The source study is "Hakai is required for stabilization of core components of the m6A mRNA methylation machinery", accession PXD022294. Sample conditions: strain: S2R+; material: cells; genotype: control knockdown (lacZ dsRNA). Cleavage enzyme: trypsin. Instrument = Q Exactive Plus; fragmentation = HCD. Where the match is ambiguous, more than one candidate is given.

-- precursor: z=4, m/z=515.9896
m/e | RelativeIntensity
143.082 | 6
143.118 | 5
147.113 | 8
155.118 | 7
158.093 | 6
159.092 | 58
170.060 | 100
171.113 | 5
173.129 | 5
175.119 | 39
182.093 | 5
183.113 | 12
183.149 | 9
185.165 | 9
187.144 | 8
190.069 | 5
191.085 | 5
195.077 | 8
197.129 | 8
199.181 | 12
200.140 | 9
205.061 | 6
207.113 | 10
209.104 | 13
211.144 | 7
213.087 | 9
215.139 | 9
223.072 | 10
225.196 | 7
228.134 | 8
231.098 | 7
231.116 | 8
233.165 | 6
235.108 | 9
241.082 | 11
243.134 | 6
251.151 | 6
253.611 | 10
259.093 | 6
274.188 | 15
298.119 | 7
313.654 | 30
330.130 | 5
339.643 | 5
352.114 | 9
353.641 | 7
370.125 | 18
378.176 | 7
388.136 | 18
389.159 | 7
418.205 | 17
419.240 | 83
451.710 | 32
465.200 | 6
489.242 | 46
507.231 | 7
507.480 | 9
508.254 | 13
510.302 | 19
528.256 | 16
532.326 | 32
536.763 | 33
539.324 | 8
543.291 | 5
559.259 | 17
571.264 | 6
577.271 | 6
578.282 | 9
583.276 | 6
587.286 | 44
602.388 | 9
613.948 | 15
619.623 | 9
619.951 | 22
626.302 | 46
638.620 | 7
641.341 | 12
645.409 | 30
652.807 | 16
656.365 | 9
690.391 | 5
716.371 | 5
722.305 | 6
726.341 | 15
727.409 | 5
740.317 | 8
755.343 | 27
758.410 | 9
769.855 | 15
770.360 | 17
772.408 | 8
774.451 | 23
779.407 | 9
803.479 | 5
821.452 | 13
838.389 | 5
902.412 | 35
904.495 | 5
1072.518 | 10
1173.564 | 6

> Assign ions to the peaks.
143.118 -> internal GL-CO, 158.093 -> y1-NH3, 159.092 -> imm(W), 171.113 -> internal GL, 175.119 -> y1, 207.113 -> internal SF-CO, 209.104 -> internal AH, 235.108 -> internal SF, 253.611 -> b4-NH3^2, 298.119 -> b2-NH3, 313.654 -> y5^2, 378.176 -> y6^2, 418.205 -> y3, 451.710 -> y7^2, 489.242 -> y4, 508.254 -> y8^2, 536.763 -> y9^2, 559.259 -> y14^3, 571.264 -> b10-H2O^2, 578.282 -> y10-H2O^2, 587.286 -> y10^2, 626.302 -> y5, 652.807 -> y11^2, 726.341 -> y12^2, 740.317 -> b6-NH3, 755.343 -> y6, 769.855 -> y13^2, 770.360 -> y13^2+i, 838.389 -> y14^2, 902.412 -> y7, 1072.518 -> y9, 1173.564 -> y10

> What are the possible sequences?
WQAHSFMTGLFEHANER
Match confidence: firm

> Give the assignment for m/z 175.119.
Peak m/z 175.119 -> y1: the last residue (R), charge 1+.

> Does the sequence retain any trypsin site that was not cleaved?
None present.

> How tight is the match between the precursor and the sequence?
The error is -1.4 ppm, given a calculated m/z of 515.9903.